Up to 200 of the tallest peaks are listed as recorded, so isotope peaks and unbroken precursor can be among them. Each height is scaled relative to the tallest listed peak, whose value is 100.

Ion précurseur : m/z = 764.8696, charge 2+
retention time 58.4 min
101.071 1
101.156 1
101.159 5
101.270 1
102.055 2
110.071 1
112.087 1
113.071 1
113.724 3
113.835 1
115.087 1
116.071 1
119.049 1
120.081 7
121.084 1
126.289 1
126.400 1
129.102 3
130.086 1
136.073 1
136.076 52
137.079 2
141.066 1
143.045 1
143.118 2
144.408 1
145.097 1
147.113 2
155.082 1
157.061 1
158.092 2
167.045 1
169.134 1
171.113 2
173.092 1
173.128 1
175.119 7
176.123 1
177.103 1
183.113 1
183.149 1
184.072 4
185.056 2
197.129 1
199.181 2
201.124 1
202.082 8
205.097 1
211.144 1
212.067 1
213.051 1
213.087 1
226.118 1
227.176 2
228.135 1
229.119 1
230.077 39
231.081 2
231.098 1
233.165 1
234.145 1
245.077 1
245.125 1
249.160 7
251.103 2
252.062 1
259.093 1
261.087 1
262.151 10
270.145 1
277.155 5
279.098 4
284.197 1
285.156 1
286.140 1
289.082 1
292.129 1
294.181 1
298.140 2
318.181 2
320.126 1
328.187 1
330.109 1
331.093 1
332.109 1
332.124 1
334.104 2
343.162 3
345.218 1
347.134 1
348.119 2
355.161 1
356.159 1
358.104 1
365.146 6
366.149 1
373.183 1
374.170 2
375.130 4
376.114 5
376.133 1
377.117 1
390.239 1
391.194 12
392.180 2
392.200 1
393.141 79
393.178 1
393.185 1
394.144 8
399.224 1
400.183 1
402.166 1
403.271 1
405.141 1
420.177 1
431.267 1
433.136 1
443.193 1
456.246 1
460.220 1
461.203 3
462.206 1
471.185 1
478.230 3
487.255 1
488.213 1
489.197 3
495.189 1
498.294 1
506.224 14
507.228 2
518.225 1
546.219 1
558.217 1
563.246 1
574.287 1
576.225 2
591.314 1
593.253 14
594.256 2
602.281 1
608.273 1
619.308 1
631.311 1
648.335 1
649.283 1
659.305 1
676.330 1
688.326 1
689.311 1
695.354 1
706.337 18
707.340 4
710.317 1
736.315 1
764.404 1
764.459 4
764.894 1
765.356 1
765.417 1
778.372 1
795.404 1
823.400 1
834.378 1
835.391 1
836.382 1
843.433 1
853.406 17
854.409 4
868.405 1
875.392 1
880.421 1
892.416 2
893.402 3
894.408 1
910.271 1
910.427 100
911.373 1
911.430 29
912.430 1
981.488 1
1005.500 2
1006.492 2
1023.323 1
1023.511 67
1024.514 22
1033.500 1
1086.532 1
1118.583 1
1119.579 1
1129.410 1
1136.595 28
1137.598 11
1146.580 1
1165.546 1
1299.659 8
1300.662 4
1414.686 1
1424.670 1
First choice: NDYLLGFLSDESR (confident)
PTMs: none | Formula: C67H101N17O24 | Calculated monoisotopic mass: 1527.7205 Da | Precursor mass error: +2.7 ppm | Bond coverage: 12 of 12 | Taxon: Mus musculus | Residues whose order the peaks leave open: none
Marked peaks: 175.119 y1 | 262.151 y2 | 391.194 y3 | 593.253 y5 | 706.337 y6 | 853.406 y7 | 910.427 y8 | 1136.595 y10 | 1299.659 y11 | 1414.686 y12 | 230.077 b2 | 393.141 b3 | 506.224 b4 | 619.308 b5 | 676.330 b6 | 823.400 b7 | 1023.511 b9 | 158.092 y1-NH3 | 245.125 y2-NH3 | 373.183 y3-H2O | 374.170 y3-NH3 | 576.225 y5-NH3 | 688.326 y6-H2O | 689.311 y6-NH3 | 835.391 y7-H2O | 836.382 y7-NH3 | 892.416 y8-H2O | 893.402 y8-NH3 | 1118.583 y10-H2O | 212.067 b2-H2O | 213.051 b2-NH3 | 375.130 b3-H2O | 376.114 b3-NH3 | 488.213 b4-H2O | 489.197 b4-NH3 | 602.281 b5-NH3 | 659.305 b6-NH3 | 1005.500 b9-H2O | 1006.492 b9-NH3 | 202.082 a2 | 365.146 a3 | 478.230 a4 | 591.314 a5 | 648.335 a6 | 795.404 a7 | 143.118 internal LG-CO | 171.113 internal LG | 173.128 internal LS-CO | 177.103 internal GF-CO | 183.113 internal LS-H2O | 199.181 internal LL-CO | 201.124 internal LS | 205.097 internal GF | 227.176 internal LL | 245.077 internal DE | 249.160 internal YL-CO | 251.103 internal DY-CO | 277.155 internal YL | 279.098 internal DY | 284.197 internal LLG | 318.181 internal LGF | 332.109 internal SDE | 390.239 internal YLL | 392.180 internal DYL | 431.267 internal LLGF | 102.055 imm(E) | 112.087 imm(R-NH3) | 120.081 imm(F) | 136.076 imm(Y) | 121.084 imm(F) isotope | 137.079 imm(Y) isotope | 176.123 y1 isotope | 231.081 b2 isotope | 366.149 a3 isotope | 376.133 b3-H2O isotope | 377.117 b3-NH3 isotope | 392.200 y3 isotope | 394.144 b3 isotope | 507.228 b4 isotope | 594.256 y5 isotope | 707.340 y6 isotope | 854.409 y7 isotope | 894.408 y8-NH3 isotope | 911.430 y8 isotope | 912.430 y8 2nd isotope | 1024.514 b9 isotope | 1119.579 y10-H2O isotope | 1137.598 y10 isotope | 1300.662 y11 isotope

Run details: The sample is from Mus musculus. Conditions of this sample: material: blood plasma. The protease used was trypsin. Fragmented by HCD.